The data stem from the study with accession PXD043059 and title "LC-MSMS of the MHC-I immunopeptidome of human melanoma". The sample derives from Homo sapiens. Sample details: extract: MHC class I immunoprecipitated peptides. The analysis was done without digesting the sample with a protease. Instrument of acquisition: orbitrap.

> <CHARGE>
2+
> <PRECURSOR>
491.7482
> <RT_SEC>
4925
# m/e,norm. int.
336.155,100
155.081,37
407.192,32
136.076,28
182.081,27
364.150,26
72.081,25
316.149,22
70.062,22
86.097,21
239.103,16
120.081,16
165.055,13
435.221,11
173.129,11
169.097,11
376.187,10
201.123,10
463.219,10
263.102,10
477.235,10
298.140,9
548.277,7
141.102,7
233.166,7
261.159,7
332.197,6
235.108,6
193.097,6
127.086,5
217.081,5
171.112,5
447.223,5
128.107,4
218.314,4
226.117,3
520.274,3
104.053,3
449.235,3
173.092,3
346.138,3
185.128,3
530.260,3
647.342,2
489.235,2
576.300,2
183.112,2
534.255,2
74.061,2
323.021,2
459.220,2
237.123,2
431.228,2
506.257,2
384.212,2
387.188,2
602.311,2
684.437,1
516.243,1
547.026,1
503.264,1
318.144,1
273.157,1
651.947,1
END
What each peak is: 72.081: V immonium, 74.061: T immonium, 86.097: L/I immonium, 120.081: F immonium, 127.086: PG-CO internal, 136.076: Y immonium, 141.102: AP-CO internal, 155.081: PG internal, 169.097: AP internal, 173.129: a2, 182.081: y1, 183.112: b2-H2O, 185.128: IA internal, 201.123: b2, 217.081: TD internal, 226.117: APG internal, 233.166: FI-CO internal, 235.108: DF-CO internal, 239.103: y2, 261.159: FI internal, 263.102: DF internal, 298.140: b3-H2O, 316.149: b3, 318.144: y3-H2O, 332.197: FIA internal, 336.155: y3, 346.138: TDF-H2O internal, 364.150: TDF internal, 376.187: DFI internal, 407.192: y4, 435.221: a4, 447.223: DFIA internal, 463.219: b4, 477.235: TDFI internal, 520.274: y5, 576.300: b5, 647.342: b6
Putative peptide: VTDFIAPGY
Estimated confidence: 0.99
PTMs: none
Chemical formula: C47H67N9O14
Monoisotopic mass: 981.4807 Da
Protein's organism: Homo sapiens